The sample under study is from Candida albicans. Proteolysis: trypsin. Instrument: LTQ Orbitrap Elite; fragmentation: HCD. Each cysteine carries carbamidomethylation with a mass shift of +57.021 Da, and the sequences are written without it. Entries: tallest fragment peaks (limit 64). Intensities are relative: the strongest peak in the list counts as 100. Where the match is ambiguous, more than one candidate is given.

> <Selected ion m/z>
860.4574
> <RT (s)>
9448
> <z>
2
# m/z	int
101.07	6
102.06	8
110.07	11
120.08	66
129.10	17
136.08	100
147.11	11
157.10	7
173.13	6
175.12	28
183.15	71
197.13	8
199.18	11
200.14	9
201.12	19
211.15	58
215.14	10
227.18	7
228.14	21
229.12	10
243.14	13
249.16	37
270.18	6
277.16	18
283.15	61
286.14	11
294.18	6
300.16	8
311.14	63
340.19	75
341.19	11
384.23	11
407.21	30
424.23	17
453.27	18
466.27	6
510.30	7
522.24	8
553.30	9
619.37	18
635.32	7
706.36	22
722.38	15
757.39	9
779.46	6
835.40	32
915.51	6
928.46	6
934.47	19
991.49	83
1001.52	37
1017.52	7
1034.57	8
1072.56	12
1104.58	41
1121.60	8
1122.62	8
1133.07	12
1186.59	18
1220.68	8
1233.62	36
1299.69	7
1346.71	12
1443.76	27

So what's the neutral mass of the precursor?
Computed: 1718.900 Da. Method: (m/z − 1.00728) × 2.

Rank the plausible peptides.
YLPLELGVEAIDTMR
Assignment confidence: high, 99%

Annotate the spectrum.
175.12	y(1)
407.21	y(3)
522.24	y(4)
635.32	y(5)
706.36	y(6)
835.40	y(7)
934.47	y(8)
991.49	y(9)
1104.58	y(10)
1233.62	y(11)
1346.71	y(12)
1443.76	y(13)
722.38	y(13)++
277.16	b(2)
249.16	a(2)
270.18	int. LGV
286.14	int. GVE
300.16	int. ELG
340.19	int. PLE
453.27	int. LPLE
510.30	int. PLELG
102.06	imm E
136.08	imm Y

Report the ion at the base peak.
Ion: imm Y. m/z: 136.08. Corresponds to the immonium ion of tyrosine.

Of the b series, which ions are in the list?
b2.

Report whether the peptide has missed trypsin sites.
It has none.